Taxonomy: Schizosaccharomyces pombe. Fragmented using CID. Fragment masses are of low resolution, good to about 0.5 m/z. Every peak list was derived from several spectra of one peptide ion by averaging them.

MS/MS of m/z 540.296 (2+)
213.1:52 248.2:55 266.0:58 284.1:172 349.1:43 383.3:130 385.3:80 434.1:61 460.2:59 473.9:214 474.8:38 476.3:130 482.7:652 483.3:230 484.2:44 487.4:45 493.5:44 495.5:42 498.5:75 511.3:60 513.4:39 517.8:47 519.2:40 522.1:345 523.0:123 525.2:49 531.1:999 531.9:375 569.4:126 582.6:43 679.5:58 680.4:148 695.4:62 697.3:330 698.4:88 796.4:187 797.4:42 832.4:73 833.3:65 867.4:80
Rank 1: DPAVQALHTK - confident
Elemental formula: C47H78N14O15
Intensity explained: 67%
Order not shown by the fragments: T9-K10
Assignments:
531.1,parent-H2O^2+
482.7,y9^2+
697.3,y6
473.9,y9-H2O^2+
796.4,y7
284.1,b3
680.4,y6-NH3
383.3,b4
569.4,y5
698.4,y6 iso1
385.3,y3
867.4,y8
498.5,y4
832.4,b8
695.4,b7
511.3,b5
266.0,b3-H2O
679.5,y6-H2O
248.2,y2
213.1,b2
797.4,y7 iso1